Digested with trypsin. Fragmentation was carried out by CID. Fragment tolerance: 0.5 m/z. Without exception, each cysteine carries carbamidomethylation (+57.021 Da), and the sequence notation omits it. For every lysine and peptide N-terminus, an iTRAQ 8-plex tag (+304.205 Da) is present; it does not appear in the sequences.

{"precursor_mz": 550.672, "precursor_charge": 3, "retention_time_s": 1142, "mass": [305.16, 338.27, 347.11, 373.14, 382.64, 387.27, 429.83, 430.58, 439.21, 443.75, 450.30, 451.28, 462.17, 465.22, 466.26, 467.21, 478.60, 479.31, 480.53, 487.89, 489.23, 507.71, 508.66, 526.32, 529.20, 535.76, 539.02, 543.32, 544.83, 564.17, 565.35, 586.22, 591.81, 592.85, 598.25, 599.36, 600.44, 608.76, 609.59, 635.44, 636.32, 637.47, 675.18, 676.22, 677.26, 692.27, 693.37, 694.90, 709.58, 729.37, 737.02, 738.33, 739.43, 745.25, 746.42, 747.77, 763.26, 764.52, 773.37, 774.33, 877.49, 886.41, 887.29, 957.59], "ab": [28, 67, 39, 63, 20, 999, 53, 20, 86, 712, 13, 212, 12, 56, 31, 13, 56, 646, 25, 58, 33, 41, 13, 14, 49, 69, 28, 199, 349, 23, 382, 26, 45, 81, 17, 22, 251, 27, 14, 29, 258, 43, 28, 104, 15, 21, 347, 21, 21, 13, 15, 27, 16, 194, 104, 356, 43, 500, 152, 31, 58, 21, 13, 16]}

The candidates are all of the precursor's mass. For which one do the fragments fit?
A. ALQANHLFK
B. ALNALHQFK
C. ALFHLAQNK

C, which is ALFHLAQNK.

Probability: 99%
Interpreted peaks: 387.27 -> b4^2 | 439.21 -> y5^2 | 443.75 -> b5^2 | 451.28 -> y1 | 479.31 -> b6^2 | 489.23 -> b2 | 507.71 -> y6^2 | 543.32 -> b7^2 | 544.83 -> p-18^3 | 565.35 -> y2 | 600.44 -> b8^2 | 636.32 -> b3 | 637.47 -> b3 M+1 | 693.37 -> y3 | 764.52 -> y4 | 773.37 -> b4 | 774.33 -> b4 M+1 | 877.49 -> y5 | 886.41 -> b5 | 887.29 -> b5 M+1